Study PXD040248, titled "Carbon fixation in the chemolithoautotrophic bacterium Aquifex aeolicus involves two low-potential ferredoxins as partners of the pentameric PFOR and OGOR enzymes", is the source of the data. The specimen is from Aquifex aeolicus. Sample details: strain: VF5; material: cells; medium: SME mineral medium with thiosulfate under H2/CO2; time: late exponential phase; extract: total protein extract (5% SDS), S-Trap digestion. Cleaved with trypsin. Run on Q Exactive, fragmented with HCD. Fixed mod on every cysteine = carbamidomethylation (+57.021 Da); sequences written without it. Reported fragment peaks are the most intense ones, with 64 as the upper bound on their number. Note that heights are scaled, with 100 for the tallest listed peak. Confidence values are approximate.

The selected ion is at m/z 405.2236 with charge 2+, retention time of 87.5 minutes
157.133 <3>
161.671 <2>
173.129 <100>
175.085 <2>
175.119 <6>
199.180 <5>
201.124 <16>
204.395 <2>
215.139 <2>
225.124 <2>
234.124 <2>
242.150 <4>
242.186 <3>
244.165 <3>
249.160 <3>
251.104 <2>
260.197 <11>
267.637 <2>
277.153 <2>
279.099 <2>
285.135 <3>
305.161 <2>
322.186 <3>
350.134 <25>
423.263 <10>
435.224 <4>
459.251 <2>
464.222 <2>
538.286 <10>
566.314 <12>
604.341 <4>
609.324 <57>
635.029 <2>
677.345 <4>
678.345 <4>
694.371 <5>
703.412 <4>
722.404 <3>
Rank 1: SLADYLK, very strong, 99%
Molecular formula: C37H60N8O12 | Precursor error: -0.5 ppm | Matched intensity: 75% | Cleavages seen: 5 of 6 | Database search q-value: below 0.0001 | From protein: DNA-directed RNA polymerase subunit beta' (rpoC, O67763) | Position in protein: 456-462 | Precursor neutral mass: 808.433 Da | Stretches of unproven order: L6-K7
Annotated peaks: 173.129 [a2]; 201.124 [b2]; 242.186 [y2-H2O]; 244.165 [a3]; 249.160 [int YL-CO]; 251.104 [int DY-CO]; 260.197 [y2]; 277.153 [int YL]; 279.099 [int DY]; 350.134 [int ADY]; 423.263 [y3]; 538.286 [y4]; 609.324 [y5]; 722.404 [y6]